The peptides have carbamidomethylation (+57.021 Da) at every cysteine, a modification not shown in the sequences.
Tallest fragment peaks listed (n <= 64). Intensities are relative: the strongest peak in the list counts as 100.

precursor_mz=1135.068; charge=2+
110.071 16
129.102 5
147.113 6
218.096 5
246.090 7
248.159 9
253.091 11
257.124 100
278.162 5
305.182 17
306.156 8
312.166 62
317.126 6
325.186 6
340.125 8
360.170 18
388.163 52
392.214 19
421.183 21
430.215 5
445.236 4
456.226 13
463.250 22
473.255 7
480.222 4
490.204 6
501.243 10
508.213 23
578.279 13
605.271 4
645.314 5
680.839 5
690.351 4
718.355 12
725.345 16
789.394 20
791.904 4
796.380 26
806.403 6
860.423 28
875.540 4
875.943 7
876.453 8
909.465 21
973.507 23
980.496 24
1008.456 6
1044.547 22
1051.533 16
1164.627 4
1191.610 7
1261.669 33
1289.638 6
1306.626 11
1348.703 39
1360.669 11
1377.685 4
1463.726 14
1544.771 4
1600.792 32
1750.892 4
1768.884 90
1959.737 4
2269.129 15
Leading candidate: AANMIPAHDSPLAALAFDASGTK (prob. 99%)
PTMs: none | Formula: C99H157N27O32S | Theoretical neutral mass: 2268.1209 Da | Share of listed intensity explained: 77% | Cleavages seen: 19 of 22 | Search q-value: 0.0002
Ions assigned: 110.071 = immonium H, 129.102 = y1-H2O, 147.113 = y1, 218.096 = int NM-CO, 246.090 = int NM, 248.159 = y2, 253.091 = int HD, 257.124 = b3, 305.182 = y3, 306.156 = int PAH, 317.126 = int ANM, 340.125 = int HDS, 360.170 = a4, 388.163 = b4, 392.214 = y4, 421.183 = int PAHD, 445.236 = y5-H2O, 456.226 = int NMIP, 463.250 = y5, 473.255 = a5, 501.243 = b5, 508.213 = int PAHDS, 578.279 = y6, 645.314 = b13 2+, 680.839 = b14 2+, 725.345 = y7, 791.904 = y16-H2O 2+, 796.380 = y8, 806.403 = b8, 875.943 = y18-H2O 2+, 909.465 = y9, 980.496 = y10, 1008.456 = b10, 1051.533 = y11, 1164.627 = y12, 1261.669 = y13, 1289.638 = b13, 1348.703 = y14, 1360.669 = b14, 1463.726 = y15, 1544.771 = b16, 1600.792 = y16, 1750.892 = y18-H2O, 1768.884 = y18, 2269.129 = prec

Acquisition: Proteins were proteolysed with trypsin. The measurements were made on Orbitrap Fusion Lumos.